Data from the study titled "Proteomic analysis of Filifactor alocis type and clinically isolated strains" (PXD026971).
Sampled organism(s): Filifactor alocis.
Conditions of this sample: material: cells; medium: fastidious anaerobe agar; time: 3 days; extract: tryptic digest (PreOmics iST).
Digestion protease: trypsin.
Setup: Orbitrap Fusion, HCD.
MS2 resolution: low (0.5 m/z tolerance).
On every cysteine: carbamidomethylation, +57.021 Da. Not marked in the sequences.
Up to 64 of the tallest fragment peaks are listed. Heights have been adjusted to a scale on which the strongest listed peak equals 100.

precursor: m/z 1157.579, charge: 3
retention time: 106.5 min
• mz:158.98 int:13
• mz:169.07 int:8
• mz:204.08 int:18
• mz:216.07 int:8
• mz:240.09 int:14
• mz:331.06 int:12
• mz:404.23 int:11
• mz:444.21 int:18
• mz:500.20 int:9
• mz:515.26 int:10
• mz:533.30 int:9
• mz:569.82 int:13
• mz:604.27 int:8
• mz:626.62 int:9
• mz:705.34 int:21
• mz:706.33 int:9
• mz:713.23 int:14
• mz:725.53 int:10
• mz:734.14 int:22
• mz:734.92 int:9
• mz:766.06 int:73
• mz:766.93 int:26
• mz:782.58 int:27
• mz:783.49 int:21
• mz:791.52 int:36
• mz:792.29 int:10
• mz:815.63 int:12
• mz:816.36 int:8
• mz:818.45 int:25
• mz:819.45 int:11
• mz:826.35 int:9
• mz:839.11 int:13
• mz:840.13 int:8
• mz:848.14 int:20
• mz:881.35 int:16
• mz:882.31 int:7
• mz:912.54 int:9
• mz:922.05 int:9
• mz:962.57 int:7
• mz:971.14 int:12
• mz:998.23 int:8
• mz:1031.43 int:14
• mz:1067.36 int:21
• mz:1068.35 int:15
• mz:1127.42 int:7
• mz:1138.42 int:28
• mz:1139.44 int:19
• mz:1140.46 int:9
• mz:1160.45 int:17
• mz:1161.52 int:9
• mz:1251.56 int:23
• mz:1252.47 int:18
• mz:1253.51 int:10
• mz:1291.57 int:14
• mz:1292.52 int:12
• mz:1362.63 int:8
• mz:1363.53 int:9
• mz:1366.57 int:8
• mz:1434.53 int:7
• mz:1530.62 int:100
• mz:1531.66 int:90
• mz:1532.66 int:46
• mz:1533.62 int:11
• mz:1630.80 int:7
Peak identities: 158.98 W immonium; 204.08 y2; 404.23 y4; 515.26 y5-H2O; 533.30 y5; 569.82 b9++; 604.27 y6; 705.34 y7; 706.33 y7 iso1; 734.14 b6 or b12++; 766.06 y15++; 791.52 b13++; 815.63 y16++; 818.45 y8; 819.45 y8 iso1; 848.14 b14++; 881.35 b7; 882.31 b7 iso1; 912.54 b15-H2O++; 971.14 b16++; 1031.43 y10; 1067.36 b8; 1068.35 b8 iso1; 1138.42 b9; 1139.44 b9 iso1; 1160.45 y11; 1161.52 y11 iso1; 1251.56 b10; 1252.47 b10 iso1; 1291.57 y12; 1292.52 y12 iso1; 1362.63 y13; 1434.53 b25++; 1530.62 y15; 1531.66 y15 iso1
Top hit: KITM[Oxidation]DEFWALNTDIFVPAAMENVLTAETVGK
Conf.: confident, 99%
Also possible: none
PTMs: oxidation on M4
Theoretical neutral mass: 3469.7149 Da
Matched intensity: 67%
Bonds covered: 18 of 30
Protein match: Glutamate dehydrogenase (gluD, D6GU59)
Residues: 284-314
Protein's organism: Filifactor alocis
Neutral mass: 3469.715 Da
Order taken from the database: K1-F7, N11-D13, P17-A18, N22-V23, T28-V29, G30-K31